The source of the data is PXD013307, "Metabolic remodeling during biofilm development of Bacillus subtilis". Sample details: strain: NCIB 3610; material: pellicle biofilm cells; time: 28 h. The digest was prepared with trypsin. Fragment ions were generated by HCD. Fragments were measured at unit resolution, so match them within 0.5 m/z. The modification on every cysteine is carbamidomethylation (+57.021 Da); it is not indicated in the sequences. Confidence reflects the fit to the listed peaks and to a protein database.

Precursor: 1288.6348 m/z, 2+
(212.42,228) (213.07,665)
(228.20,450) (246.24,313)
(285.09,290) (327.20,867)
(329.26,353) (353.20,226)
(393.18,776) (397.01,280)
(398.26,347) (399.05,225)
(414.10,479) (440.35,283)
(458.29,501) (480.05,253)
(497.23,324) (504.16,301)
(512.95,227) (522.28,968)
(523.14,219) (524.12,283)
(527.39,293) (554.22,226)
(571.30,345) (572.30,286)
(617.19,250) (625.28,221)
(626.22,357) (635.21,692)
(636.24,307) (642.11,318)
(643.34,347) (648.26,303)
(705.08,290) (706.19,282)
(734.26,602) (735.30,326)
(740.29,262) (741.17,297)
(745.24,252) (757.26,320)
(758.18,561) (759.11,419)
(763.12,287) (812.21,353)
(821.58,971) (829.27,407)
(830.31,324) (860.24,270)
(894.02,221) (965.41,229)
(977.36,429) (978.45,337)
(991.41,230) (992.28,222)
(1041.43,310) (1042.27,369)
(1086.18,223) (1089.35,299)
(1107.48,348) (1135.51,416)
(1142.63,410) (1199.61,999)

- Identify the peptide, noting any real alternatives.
  1) VLNSTGADAYNLGTGTGYSVLEM(ox)VK	0.99

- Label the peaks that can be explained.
  y2 at 246.24; y3 at 393.18; y4 at 522.28; y5 at 635.21; y6 at 734.26; y7 at 821.58; y9 at 1041.43; y10 at 1142.63; y11 at 1199.61; b2 at 213.07; b3 at 327.20; b4 at 414.10; b7 at 643.34; b8 at 758.18; b9 at 829.27; y2-H2O at 228.20; y5-H2O at 617.19; b4-NH3 at 397.01; b5-H2O at 497.23; b6-H2O at 554.22; b7-H2O at 625.28; b7-NH3 at 626.22; b8-H2O at 740.29; b8-NH3 at 741.17; b11-NH3 at 1089.35; y4 isotope at 523.14; y5 isotope at 636.24; y6 isotope at 735.30

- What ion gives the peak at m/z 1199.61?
  The peak at m/z 1199.61 comes from y11, that is, the last 11 residues (GTGYSVLEMVK), charge 1+.

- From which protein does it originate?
  UDP-glucose 4-epimerase (galE, P55180), residues 249 to 273.